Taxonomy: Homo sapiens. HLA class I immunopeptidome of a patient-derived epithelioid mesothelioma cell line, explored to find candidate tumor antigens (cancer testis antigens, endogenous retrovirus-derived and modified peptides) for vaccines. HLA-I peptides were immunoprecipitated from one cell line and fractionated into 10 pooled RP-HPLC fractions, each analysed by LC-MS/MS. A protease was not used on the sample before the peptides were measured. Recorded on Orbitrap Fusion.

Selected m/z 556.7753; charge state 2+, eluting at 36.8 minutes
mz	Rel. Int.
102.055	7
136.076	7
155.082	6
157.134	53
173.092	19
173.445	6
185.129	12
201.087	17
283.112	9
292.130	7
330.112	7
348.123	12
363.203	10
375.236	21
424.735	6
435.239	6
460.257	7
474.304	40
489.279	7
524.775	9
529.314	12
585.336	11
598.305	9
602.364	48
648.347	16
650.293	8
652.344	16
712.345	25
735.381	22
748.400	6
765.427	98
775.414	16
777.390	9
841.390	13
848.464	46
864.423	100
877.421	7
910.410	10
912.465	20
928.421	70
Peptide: AEM[Oxidation]YQVSRL [firm, 99%]
Modified residues: oxidation on M3 | Calculated mass: 1111.5332 Da | Precursor mass error: +2.6 ppm | Intensity explained: 44% | Cleavages seen: 5 of 8 | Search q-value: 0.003 | Protein match: Rho-related BTB domain-containing protein 3 (RHOBTB3, O94955) | Species: Homo sapiens
Assigned peaks:
  102.055 immonium E
  136.076 immonium Y
  173.092 a2
  201.087 b2
  330.112 b3-18
  348.123 b3
  375.236 y3
  474.304 y4
  524.775 prec-64^2+
  585.336 y5-17
  602.364 y5
  748.400 y6-17
  765.427 y6
  848.464 y7-64
  912.465 y7